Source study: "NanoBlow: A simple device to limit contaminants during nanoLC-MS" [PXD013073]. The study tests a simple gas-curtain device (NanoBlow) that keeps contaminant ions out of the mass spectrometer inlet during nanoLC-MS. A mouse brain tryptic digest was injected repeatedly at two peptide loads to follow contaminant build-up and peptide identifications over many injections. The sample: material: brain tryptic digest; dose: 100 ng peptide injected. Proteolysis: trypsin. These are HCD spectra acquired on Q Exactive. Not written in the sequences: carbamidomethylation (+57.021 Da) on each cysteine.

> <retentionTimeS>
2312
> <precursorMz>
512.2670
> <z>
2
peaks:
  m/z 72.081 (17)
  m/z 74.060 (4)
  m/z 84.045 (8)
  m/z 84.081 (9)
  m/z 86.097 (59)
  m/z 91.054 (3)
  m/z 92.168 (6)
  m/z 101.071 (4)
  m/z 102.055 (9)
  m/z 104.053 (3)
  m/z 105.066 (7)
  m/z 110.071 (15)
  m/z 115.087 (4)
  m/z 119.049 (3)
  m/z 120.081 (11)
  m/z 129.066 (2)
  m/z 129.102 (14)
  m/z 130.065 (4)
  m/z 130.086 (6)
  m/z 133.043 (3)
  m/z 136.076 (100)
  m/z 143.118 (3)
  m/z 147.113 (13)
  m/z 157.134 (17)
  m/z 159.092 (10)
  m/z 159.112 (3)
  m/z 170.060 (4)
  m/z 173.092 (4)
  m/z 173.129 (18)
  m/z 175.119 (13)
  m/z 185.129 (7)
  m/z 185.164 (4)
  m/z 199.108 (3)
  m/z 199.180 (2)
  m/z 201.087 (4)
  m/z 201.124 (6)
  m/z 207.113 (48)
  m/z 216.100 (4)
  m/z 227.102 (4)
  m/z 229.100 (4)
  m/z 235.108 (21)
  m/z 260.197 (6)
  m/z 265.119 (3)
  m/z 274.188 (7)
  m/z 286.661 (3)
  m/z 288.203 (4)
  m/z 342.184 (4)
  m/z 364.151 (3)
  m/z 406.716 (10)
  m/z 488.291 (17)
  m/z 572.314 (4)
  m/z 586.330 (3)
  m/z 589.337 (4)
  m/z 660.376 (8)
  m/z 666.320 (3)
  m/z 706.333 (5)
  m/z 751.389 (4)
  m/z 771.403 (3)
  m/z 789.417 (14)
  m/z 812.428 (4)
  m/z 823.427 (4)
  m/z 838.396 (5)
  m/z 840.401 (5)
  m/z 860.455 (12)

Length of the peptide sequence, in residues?
The peptide is 9 residues long.

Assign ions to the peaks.
| m/z | ion |
|---|---|
| 74.060 | immonium T |
| 84.045 | immonium E-18 |
| 84.081 | immonium K-17 |
| 86.097 | immonium L/I |
| 102.055 | immonium E |
| 104.053 | immonium M |
| 129.102 | y1-18 |
| 130.086 | y1-17 |
| 136.076 | immonium Y |
| 147.113 | y1 |
| 173.092 | internal AT |
| 199.108 | internal TP |
| 201.087 | internal AE |
| 207.113 | a2 |
| 229.100 | internal PM |
| 235.108 | b2 |
| 260.197 | y2 |
| 286.661 | y5-17(2+) |
| 342.184 | internal PML |
| 364.151 | b3 |
| 488.291 | y4 |
| 572.314 | y5-17 |
| 589.337 | y5 |
| 660.376 | y6 |
| 771.403 | y7-18 |
| 789.417 | y7 |
| 860.455 | y8 |

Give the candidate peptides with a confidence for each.
YAEATPMLK
Estimated confidence: 99%

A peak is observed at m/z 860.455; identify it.
Identity of m/z 860.455: y8 - the last 8 residues (AEATPMLK), charge 1+.

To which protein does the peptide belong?
CYFIP-related Rac1 interactor A (Cyria, Q8BHZ0), residues 190 to 198; number of other genes with the same peptide: 1.